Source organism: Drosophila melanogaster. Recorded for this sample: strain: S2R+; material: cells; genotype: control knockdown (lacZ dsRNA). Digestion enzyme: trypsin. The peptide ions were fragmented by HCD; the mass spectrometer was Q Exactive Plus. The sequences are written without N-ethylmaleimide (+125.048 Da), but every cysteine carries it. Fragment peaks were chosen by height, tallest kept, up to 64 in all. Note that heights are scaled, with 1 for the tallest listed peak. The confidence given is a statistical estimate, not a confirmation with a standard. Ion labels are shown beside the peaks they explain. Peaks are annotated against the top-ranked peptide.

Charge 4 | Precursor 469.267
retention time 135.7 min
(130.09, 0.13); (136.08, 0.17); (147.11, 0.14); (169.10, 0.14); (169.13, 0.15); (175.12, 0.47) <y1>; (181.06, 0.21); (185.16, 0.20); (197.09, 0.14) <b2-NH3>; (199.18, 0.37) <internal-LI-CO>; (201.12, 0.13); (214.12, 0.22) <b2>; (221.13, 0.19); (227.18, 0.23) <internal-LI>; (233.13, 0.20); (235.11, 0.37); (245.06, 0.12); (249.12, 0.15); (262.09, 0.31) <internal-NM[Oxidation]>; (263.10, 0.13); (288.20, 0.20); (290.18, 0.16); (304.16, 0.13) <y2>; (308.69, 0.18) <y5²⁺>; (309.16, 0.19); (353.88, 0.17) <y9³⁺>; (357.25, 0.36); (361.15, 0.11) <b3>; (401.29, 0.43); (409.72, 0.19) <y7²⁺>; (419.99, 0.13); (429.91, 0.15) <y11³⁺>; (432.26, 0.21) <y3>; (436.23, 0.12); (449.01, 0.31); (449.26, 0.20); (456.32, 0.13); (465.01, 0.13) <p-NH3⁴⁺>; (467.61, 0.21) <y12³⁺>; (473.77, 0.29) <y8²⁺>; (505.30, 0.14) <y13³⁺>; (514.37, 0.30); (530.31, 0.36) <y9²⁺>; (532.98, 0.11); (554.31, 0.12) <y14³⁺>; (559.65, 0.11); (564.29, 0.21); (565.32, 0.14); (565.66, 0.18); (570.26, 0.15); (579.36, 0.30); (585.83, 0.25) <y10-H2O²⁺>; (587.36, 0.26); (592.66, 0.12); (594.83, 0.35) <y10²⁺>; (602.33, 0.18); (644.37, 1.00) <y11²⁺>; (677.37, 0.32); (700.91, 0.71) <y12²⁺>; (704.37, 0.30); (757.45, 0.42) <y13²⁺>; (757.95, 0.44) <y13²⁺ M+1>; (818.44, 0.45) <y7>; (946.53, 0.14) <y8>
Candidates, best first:
1. VNM[Oxidation]LIVELKSDALKER 0.99
Mods: oxidation on M3
Formula: C81H144N22O26S
Monoisotopic mass: 1873.0343 Da
Species: Drosophila melanogaster